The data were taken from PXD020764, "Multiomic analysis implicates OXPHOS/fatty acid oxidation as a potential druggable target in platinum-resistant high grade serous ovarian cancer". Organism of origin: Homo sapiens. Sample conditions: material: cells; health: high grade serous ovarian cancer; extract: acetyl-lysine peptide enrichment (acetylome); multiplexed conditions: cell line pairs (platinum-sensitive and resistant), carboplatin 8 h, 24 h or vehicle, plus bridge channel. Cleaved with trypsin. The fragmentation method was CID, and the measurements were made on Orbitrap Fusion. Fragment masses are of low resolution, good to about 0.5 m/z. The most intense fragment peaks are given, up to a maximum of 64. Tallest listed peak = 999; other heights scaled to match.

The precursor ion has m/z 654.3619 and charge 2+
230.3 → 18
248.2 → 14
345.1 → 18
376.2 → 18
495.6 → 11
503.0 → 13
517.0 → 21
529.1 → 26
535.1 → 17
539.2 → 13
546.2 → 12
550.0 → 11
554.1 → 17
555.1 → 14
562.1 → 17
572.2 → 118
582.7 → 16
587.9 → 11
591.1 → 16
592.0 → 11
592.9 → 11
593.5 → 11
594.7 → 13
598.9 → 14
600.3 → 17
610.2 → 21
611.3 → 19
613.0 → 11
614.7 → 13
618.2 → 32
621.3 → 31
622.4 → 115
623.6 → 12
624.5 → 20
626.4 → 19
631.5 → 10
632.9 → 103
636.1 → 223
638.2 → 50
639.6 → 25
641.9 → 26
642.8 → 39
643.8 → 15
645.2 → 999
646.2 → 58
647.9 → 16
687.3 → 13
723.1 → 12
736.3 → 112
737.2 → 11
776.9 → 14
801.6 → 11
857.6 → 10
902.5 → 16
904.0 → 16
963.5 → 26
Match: [+229.1629]-DLYDAGVK[+42.0106]R
Probability correct: 90%
Next best: none found
Monoisotopic mass: 1306.7084 Da | Mass error: +0.6 ppm | Explained intensity: 49% | Cleavages seen: 2 of 8 | Neutral mass: 1306.709 Da
Explained peaks:
572.2  y5
621.3  b3
645.2  precursor-H2O++
736.3  b4
737.2  b4 iso1